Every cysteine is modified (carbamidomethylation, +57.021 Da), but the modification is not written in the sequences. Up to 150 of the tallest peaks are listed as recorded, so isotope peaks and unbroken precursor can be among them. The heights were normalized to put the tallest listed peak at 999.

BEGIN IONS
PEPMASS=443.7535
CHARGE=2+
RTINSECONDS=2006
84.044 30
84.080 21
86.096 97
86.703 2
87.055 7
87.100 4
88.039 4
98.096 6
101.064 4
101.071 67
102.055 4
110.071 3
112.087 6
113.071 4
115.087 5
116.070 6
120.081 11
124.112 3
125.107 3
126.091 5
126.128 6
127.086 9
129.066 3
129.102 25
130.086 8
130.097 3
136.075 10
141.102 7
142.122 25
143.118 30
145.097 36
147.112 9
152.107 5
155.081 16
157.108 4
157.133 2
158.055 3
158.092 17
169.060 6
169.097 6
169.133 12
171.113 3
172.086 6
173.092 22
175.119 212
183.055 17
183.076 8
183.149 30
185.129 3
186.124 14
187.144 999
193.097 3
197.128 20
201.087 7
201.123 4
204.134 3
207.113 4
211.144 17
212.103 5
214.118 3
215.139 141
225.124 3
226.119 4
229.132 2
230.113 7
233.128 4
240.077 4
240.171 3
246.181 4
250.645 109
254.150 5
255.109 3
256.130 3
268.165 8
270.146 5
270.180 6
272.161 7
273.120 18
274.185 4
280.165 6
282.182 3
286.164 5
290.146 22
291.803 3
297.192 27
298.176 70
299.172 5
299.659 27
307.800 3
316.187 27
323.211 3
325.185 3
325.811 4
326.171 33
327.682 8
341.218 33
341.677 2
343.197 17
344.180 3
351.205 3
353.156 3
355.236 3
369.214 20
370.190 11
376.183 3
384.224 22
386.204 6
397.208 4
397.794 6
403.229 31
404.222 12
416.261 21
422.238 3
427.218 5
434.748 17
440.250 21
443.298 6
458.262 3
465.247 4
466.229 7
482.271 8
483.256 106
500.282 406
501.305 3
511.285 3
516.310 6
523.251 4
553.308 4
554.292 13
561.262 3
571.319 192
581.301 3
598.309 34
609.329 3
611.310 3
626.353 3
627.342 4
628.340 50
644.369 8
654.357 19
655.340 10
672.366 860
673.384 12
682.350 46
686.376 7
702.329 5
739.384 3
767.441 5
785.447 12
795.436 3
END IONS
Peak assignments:
| m/z | ion |
|---|---|
| 175.119 | y1 |
| 290.146 | y2 |
| 403.229 | y3 |
| 500.282 | y4 |
| 250.645 | y4^2+ |
| 571.319 | y5 |
| 286.164 | y5^2+ |
| 672.366 | y6 |
| 785.447 | y7 |
| 215.139 | b2 |
| 316.187 | b3 |
| 157.108 | y1-H2O |
| 158.092 | y1-NH3 |
| 273.120 | y2-NH3 |
| 386.204 | y3-NH3 |
| 482.271 | y4-H2O |
| 483.256 | y4-NH3 |
| 553.308 | y5-H2O |
| 554.292 | y5-NH3 |
| 654.357 | y6-H2O |
| 655.340 | y6-NH3 |
| 327.682 | y6-H2O^2+ |
| 767.441 | y7-H2O |
| 384.224 | y7-H2O^2+ |
| 197.128 | b2-H2O |
| 298.176 | b3-H2O |
| 369.214 | b4-H2O |
| 187.144 | a2 |
| 434.748 | precursor-H2O^2+ |
| 141.102 | internal AP-CO |
| 145.097 | internal TA-CO |
| 155.081 | internal TA-H2O |
| 169.097 | internal AP |
| 173.092 | internal TA |
| 183.149 | internal PL-CO |
| 211.144 | internal PL |
| 270.146 | internal TAP |
| 282.182 | internal APL |
| 326.171 | internal PLD |
| 397.208 | internal APLD |
| 86.096 | L/I immonium |
| 88.039 | D immonium |
| 112.087 | R-NH3 immonium |
| 87.100 | L/I immonium iso1 |
ID: TLTAPLDR
Estimated probability: 0.99
Modifications: none; Formula: C38H67N11O13; Calculated monoisotopic mass: 885.4920 Da; Intensity explained: 80%; Protein match: Uncharacterized protein (KIW84_076701, A0A9D4W0K0); Measured neutral mass: 885.492 Da

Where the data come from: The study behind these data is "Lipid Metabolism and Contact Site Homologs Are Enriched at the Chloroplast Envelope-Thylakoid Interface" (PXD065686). Sample: Lathyrus oleraceus. Digestion was done with trypsin. The instrument used was Orbitrap Eclipse.